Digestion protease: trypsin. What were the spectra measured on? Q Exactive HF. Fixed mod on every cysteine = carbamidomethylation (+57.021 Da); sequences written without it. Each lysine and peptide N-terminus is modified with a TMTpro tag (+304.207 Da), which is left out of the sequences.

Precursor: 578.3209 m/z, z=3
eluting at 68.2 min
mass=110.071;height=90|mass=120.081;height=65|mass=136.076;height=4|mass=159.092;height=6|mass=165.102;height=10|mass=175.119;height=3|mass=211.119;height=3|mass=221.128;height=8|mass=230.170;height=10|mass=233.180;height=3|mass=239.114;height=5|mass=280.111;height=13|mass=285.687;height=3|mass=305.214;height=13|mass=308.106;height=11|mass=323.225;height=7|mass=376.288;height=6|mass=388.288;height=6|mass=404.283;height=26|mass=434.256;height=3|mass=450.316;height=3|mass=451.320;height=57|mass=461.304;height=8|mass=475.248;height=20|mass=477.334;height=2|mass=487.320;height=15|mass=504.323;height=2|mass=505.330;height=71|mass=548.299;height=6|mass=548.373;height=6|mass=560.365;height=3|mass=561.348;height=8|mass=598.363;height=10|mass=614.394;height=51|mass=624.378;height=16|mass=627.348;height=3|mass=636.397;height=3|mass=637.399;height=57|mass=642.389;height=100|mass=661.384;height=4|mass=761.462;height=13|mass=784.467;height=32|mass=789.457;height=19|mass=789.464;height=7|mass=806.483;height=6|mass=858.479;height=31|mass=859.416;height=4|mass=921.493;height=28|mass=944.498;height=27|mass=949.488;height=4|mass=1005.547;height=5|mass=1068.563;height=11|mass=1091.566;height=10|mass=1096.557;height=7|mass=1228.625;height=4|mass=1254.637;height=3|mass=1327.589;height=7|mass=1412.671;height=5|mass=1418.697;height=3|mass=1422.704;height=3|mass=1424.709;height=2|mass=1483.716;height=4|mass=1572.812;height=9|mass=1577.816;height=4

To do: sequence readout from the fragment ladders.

Neutral mass 1731.941 Da (precursor m/z 578.3209, 3+).

y series, C-terminal residue first, counted from water plus a proton (19.018):
y1 451.320: +432.302 = K(+304.21)
y2 637.399: +186.079 = W
y3 784.467: +147.068 = F
y4 944.498: +160.031 = C(+57.02)
y5 1091.566: +147.068 = F
y6 1228.625: +137.059 = H
MH+ minus the last y ion: 504.32 = possibly L/I + S, or T + V, after taking off the terminal +304.21

b-ion ladder, read starting at the N-terminus, from a single proton (1.007):
b1 404.283: +403.276 = V with the terminal +304.21
b2 505.330: +101.047 = T
b3 642.389: +137.059 = H
b4 789.457: +147.068 = F
b5 949.488: +160.031 = C(+57.02)
b6 1096.557: +147.069 = F
Spacing between the final b ion and MH+ minus water: 618.38 = possibly K(+304.21) + W

The match is the peptide VTHFCFWK. Its calculated mass is 1731.942 Da.

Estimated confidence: 99%
Ion assignments: Imm-H 110.071; Imm-F 120.081; Imm-W 159.092; int. TH-CO 211.119; int. TH 239.114; int. FC-CO 280.111; intact tag 305.214; int. FC 308.106; a1 376.288; b1 404.283; y1 451.320; b5²⁺ 475.248; a2 477.334; b2-H2O 487.320; b2 505.330; a3 614.394; b3-H2O 624.378; y2 637.399; b3 642.389; a4 761.462; y3 784.467; b4 789.457; a5 921.493; y4 944.498; b5 949.488; a6 1068.563; y5 1091.566; b6 1096.557; y6 1228.625